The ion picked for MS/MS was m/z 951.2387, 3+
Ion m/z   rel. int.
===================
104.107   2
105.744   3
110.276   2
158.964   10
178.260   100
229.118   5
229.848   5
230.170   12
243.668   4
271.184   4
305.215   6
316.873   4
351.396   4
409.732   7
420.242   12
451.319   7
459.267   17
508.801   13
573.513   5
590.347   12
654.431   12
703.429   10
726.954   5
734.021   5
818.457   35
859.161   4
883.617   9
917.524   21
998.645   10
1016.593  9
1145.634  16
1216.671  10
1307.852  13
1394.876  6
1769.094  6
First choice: [TMTpro]-DGLLDVVEALQSPLVDK[TMTpro]K[TMTpro]
Conf.: 0.99
PTMs: a TMTpro tag on the N-terminus, a TMTpro tag on K17 and a TMTpro tag on K18
Molecular formula: C110[13C]21H222N24[15N]6O38
Theoretical neutral mass: 2850.6888 Da
Bonds covered: 13 of 17
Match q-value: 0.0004
Protein: Acyl-coenzyme A thioesterase 2, mitochondrial (Acot2, Q9QYR9)
Position in protein: 328-345
Neutral mass: 2850.694 Da
Fragment annotation:
int(LD)	229.118
intact tag	305.215
b1	420.242
y1	451.319
b3	590.347
y6²⁺	654.431
b4	703.429
b5	818.457
y2	883.617
b6	917.524
y3	998.645
b7	1016.593
b8	1145.634
b9	1216.671
y6	1307.852
y7	1394.876

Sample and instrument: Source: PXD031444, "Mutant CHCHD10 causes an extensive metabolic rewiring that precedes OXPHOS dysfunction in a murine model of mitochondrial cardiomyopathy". The biological material was derived from Mus musculus. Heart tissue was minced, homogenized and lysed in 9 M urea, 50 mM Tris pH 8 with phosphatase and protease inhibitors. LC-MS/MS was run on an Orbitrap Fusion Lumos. Recorded for this sample: material: heart. Protein cleavage by trypsin. Fragmentation: HCD; instrument: Orbitrap Fusion Lumos.